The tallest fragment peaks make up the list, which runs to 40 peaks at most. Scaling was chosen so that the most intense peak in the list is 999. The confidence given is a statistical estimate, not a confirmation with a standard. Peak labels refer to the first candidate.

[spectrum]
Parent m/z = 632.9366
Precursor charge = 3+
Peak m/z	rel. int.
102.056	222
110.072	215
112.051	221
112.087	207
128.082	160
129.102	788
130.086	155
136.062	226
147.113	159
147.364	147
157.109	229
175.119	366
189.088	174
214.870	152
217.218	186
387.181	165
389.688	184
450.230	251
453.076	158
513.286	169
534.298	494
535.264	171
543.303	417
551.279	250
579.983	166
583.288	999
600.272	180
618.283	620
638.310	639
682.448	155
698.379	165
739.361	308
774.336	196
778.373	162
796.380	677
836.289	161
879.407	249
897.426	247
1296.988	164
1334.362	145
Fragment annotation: y1 175.12; y4 450.23; y5 551.28; y6 638.31; y7 739.36; y8 796.38; y9 897.43; b6 618.28; y1-18 157.11; y8-18 778.37; y8-18^2+ 389.69; b8-98 774.34; precursor-98^3+ 600.27; immonium E 102.06; immonium R-17 112.09
Proposed sequence: SRTGSES[Phospho]SQTGTSTTSSR
Confidence: weak, 55%
Close rivals: SRTGSESS[Phospho]QTGTSTTSSR - very weak, 35%
From protein: Eukaryotic translation initiation factor 4B (EIF4B, P23588)
Position in protein: 418-435

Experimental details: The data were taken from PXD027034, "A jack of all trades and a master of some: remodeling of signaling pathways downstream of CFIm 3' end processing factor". The origin of the sample is Homo sapiens. Experimental condition: material: cultured cells (cell line). Instrument | Q Exactive HF.